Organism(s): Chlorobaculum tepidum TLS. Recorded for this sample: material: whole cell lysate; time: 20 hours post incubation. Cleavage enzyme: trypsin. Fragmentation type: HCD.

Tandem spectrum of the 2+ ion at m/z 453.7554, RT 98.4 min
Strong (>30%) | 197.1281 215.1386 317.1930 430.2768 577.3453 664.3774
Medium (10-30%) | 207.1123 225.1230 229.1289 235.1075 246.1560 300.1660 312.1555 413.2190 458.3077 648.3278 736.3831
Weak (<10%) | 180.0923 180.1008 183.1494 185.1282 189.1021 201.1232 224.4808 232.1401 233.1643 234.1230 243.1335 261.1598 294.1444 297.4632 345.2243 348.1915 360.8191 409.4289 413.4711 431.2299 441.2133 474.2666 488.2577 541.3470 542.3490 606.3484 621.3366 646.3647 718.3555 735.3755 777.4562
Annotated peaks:
| m/z | ion |
|---|---|
| 185.1282 | internal-IA |
| 201.1232 | internal-LS |
| 207.1123 | internal-SF-CO |
| 215.1386 | a(2) |
| 225.1230 | b(2)-H2O |
| 229.1289 | y(2)-NH3 |
| 233.1643 | internal-FI-CO |
| 235.1075 | internal-SF |
| 243.1335 | b(2) |
| 246.1560 | y(2) |
| 261.1598 | internal-FI |
| 300.1660 | y(3)-NH3 |
| 312.1555 | b(3)-H2O |
| 317.1930 | y(3) |
| 348.1915 | internal-LSF |
| 430.2768 | y(4) |
| 577.3453 | y(5) |
| 646.3647 | y(6)-H2O |
| 664.3774 | y(6) |
| 777.4562 | y(7) |
Suggested sequence: ELSFIAAR
Probability: 99%
Next best: none
Theoretical neutral mass: 905.4971 Da
Bonds covered: 6 of 7
Taxon: Chlorobaculum tepidum
Further peaks fit a co-eluting peptide: GINFEGLR (2+), giving y(3) 345.2243, y(4) 474.2666, y(5) 621.3366, y(6) 735.3755